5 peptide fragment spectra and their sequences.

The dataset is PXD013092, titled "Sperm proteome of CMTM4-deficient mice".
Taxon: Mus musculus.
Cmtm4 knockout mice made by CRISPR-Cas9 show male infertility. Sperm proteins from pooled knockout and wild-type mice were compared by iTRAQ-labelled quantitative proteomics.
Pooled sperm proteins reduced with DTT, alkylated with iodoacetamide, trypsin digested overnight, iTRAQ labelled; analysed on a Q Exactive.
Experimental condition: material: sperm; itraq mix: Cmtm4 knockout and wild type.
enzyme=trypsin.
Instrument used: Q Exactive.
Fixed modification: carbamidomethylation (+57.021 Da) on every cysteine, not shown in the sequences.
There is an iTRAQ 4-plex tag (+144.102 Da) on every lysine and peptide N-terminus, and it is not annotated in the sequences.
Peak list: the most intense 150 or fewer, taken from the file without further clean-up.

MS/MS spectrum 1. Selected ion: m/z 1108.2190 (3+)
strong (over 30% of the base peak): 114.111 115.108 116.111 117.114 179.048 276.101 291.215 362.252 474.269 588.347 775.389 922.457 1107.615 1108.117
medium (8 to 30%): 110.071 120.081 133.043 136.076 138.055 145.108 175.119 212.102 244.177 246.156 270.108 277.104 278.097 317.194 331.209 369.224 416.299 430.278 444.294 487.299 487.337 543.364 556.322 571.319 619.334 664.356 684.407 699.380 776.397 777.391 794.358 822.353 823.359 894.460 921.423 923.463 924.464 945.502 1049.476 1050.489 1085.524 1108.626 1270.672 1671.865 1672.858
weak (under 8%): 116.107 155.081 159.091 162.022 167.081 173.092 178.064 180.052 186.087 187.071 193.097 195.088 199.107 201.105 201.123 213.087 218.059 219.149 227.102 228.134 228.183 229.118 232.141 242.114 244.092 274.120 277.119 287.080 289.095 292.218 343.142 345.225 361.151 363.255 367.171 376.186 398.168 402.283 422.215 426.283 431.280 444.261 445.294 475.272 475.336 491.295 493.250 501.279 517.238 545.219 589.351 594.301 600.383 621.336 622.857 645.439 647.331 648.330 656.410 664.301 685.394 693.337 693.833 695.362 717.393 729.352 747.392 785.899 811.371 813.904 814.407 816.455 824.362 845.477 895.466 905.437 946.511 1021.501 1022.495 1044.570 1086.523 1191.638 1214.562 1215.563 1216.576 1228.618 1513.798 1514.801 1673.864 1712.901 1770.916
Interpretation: SLEPLPSSGTDFGALGEEAEFVEVEPEAK (confidence 0.99)
Chemical formula: C142[13C]6H228N32[15N]2O52
Matched intensity: 35%
Protein: Sorting and assembly machinery component 50 homolog (Samm50, Q8BGH2)
Order taken from the database: P6-D11, F12-E20
Assignments: 114.111: reporter, 115.108: reporter, 116.107: reporter, 116.111: reporter, 117.114: reporter, 120.081: F immonium, 145.108: whole tag, 232.141: b(1), 291.215: y(1), 292.218: y(1) isotope, 345.225: b(2), 362.252: y(2), 363.255: y(2) isotope, 376.186: int EFV, 474.269: b(3), 475.272: b(3) isotope, 491.295: y(3), 545.219: int PSSGTD, 571.319: b(4), 588.347: y(4), 589.351: y(4) isotope, 656.410: a(5), 684.407: b(5), 699.380: y(5)-H2O, 717.393: y(5), 816.455: y(6), 945.502: y(7), 946.511: y(7) isotope, 1044.570: y(8), 1191.638: y(9), 1228.618: b(11)

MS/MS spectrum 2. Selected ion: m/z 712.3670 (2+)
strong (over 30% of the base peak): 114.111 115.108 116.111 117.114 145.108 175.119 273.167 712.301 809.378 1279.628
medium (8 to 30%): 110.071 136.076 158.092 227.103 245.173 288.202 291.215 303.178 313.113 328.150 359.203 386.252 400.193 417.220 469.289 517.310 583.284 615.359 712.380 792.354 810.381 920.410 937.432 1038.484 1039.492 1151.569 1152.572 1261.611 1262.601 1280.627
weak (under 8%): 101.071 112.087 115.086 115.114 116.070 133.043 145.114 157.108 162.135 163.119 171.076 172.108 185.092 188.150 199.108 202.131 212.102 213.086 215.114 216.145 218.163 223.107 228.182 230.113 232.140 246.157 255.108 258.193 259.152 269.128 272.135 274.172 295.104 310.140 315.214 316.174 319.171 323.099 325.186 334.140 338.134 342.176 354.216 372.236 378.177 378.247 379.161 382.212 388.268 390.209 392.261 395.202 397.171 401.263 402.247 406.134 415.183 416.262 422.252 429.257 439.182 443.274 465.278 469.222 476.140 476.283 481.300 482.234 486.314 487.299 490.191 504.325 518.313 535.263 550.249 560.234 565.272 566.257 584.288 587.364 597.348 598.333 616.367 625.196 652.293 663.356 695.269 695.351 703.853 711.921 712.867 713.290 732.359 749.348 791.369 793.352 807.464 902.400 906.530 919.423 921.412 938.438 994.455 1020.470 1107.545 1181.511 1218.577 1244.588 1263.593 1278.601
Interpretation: QLTQPETSYGR (confidence 0.99)
Chemical formula: C58[13C]3H98N17[15N]O21
Matched intensity: 64%
Protein: Drebrin-like protein (Dbnl, Q62418)
Order taken from the database: P5-E6
Assignments: 101.071: Q immonium, 112.087: R-NH3 immonium, 114.111: reporter, 115.108: reporter, 115.114: reporter, 116.111: reporter, 117.114: reporter, 136.076: Y immonium, 145.108: whole tag, 157.108: y(1)-H2O, 158.092: y(1)-NH3, 175.119: y(1), 199.108: int PE-CO, 212.102: int TQ-H2O, 215.114: y(2)-NH3, 227.103: int PE, 230.113: int TQ, 232.140: y(2), 245.173: a(1), 273.167: b(1), 274.172: b(1) isotope, 310.140: int PET-H2O, 328.150: int PET, 378.177: y(3)-NH3, 386.252: b(2), 395.202: y(3), 415.183: int PETS, 469.222: y(8) 2+, 469.289: b(3)-H2O, 482.234: y(4), 487.299: b(3), 565.272: y(5)-H2O, 566.257: y(5)-NH3, 583.284: y(5), 584.288: y(5) isotope, 587.364: a(4), 597.348: b(4)-H2O, 598.333: b(4)-NH3, 615.359: b(4), 616.367: b(4) isotope, 703.853: parent-NH3 2+, 791.369: y(7)-H2O, 792.354: y(7)-NH3, 793.352: y(7)-NH3 isotope, 809.378: y(7), 810.381: y(7) isotope, 919.423: y(8)-H2O, 920.410: y(8)-NH3, 921.412: y(8)-NH3 isotope, 937.432: y(8), 938.438: y(8) isotope, 1020.470: y(9)-H2O, 1038.484: y(9), 1039.492: y(9) isotope, 1151.569: y(10), 1152.572: y(10) isotope

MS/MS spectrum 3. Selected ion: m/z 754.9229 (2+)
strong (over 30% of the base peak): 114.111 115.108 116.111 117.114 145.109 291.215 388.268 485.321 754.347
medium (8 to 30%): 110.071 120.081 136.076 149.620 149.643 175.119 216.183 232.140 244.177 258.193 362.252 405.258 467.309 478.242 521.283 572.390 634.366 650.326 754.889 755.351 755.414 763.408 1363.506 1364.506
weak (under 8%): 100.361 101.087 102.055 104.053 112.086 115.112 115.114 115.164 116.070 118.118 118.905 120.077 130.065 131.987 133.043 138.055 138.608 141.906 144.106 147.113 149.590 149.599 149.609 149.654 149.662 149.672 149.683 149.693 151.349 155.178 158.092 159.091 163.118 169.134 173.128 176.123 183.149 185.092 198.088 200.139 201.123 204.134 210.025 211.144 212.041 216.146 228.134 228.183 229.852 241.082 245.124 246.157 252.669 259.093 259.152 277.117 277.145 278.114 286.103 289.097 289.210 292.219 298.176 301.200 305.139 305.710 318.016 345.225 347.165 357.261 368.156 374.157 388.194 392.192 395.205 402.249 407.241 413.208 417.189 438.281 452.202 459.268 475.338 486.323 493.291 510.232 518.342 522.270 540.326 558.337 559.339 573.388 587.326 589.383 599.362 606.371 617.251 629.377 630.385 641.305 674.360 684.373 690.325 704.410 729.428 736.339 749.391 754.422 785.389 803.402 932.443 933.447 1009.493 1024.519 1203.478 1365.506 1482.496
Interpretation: VYNIEFNPPK (confidence 0.99)
Chemical formula: C66[13C]6H109N15[15N]2O18
Matched intensity: 53%
Protein: GTP:AMP phosphotransferase AK3, mitochondrial (Ak3, Q9WTP7)
Order taken from the database: none
Assignments: 102.055: E immonium, 114.111: reporter, 115.108: reporter, 115.112: reporter, 115.114: reporter, 116.111: reporter, 117.114: reporter, 118.118: reporter isotope, 120.081: F immonium, 136.076: Y immonium, 145.109: whole tag, 216.183: a(1), 244.177: b(1), 291.215: y(1), 292.219: y(1) isotope, 388.268: y(2), 407.241: b(2), 467.309: y(3)-H2O, 485.321: y(3), 486.323: y(3) isotope, 493.291: a(3), 521.283: b(3), 599.362: y(4), 606.371: a(4), 634.366: b(4), 763.408: b(5), 1024.519: b(7)

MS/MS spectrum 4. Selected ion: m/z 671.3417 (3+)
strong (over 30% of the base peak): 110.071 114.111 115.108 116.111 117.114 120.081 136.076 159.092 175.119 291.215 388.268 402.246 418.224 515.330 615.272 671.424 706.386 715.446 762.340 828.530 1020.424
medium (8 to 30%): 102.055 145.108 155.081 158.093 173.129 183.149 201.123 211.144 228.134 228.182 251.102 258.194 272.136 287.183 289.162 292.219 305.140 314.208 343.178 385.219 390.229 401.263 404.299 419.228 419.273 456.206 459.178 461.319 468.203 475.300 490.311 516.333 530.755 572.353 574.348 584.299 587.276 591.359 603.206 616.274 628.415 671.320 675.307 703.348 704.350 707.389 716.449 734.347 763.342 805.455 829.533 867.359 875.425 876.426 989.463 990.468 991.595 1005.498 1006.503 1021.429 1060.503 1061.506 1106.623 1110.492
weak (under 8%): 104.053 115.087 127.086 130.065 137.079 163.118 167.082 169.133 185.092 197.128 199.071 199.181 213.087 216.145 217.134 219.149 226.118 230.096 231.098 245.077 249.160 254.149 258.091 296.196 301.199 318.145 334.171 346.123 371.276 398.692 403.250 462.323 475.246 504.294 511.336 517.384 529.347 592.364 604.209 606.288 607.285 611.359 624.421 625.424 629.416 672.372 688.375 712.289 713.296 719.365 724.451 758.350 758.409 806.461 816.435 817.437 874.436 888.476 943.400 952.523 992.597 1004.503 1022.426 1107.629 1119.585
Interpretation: CYFFLNAFVDTAQK (confidence 0.99)
Chemical formula: C89[13C]6H138N20[15N]2O24S
Matched intensity: 41%
Protein: Bleomycin hydrolase (Blmh, Q8R016)
Order taken from the database: none
Assignments: 114.111: reporter, 115.108: reporter, 116.111: reporter, 117.114: reporter, 120.081: F immonium, 136.076: Y immonium, 137.079: Y immonium isotope, 145.108: whole tag, 291.215: y(1), 292.219: y(1) isotope, 305.140: b(1), 401.263: y(2)-H2O, 402.246: y(2)-NH3, 403.250: y(2)-NH3 isotope, 419.273: y(2), 468.203: b(2), 490.311: y(3), 587.276: a(3), 591.359: y(4), 592.364: y(4) isotope, 615.272: b(3), 616.274: b(3) isotope, 688.375: y(5)-H2O, 706.386: y(5), 707.389: y(5) isotope, 734.347: a(4), 762.340: b(4), 763.342: b(4) isotope, 805.455: y(6), 806.461: y(6) isotope, 875.425: b(5), 876.426: b(5) isotope, 952.523: y(7), 989.463: b(6), 990.468: b(6) isotope, 1060.503: b(7), 1061.506: b(7) isotope, 1119.585: y(9)-H2O

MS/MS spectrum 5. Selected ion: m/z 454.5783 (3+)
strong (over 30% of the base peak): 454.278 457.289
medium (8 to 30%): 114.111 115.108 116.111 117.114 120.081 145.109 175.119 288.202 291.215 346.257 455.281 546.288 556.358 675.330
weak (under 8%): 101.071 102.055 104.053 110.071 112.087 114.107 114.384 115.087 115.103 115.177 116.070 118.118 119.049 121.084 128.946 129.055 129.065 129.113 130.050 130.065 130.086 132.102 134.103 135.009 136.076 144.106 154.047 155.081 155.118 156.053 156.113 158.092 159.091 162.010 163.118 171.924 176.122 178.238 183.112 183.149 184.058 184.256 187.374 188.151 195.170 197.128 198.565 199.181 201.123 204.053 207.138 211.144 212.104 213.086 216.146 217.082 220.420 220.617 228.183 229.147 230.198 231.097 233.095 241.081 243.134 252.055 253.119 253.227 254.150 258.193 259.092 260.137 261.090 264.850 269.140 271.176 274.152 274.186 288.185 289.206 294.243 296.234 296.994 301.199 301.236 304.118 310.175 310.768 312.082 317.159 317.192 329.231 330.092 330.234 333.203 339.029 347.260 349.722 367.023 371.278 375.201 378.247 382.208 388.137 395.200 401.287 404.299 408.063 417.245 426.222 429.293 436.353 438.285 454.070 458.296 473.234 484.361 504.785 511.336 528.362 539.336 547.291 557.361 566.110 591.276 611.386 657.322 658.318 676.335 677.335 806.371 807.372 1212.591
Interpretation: ALQVMEEELR (confidence 0.99)
Chemical formula: C55[13C]3H100N15[15N]O19S
Matched intensity: 50%
Protein: Golgb1 protein (Golgb1, B2RWW2)
Order taken from the database: none
Assignments: 101.071: Q immonium, 102.055: E immonium, 104.053: M immonium, 112.087: R-NH3 immonium, 114.107: reporter, 114.111: reporter, 115.103: reporter, 115.108: reporter, 116.111: reporter, 117.114: reporter, 118.118: reporter isotope, 129.113: R immonium, 145.109: whole tag, 158.092: y(1)-NH3, 175.119: y(1), 176.122: y(1) isotope, 188.151: a(1), 216.146: b(1), 231.097: int EE-CO, 233.095: int ME-CO, 241.081: int EE-H2O, 243.134: int EL, 259.092: int EE, 261.090: int ME, 271.176: y(2)-NH3, 288.202: y(2), 289.206: y(2) isotope, 301.236: a(2), 329.231: b(2), 330.234: b(2) isotope, 388.137: int EEE, 417.245: y(3), 429.293: a(3), 457.289: b(3), 458.296: b(3) isotope, 528.362: a(4), 539.336: b(4)-NH3, 546.288: y(4), 547.291: y(4) isotope, 556.358: b(4), 557.361: b(4) isotope, 657.322: y(5)-H2O, 675.330: y(5), 676.335: y(5) isotope, 677.335: y(5) 2nd isotope, 806.371: y(6), 807.372: y(6) isotope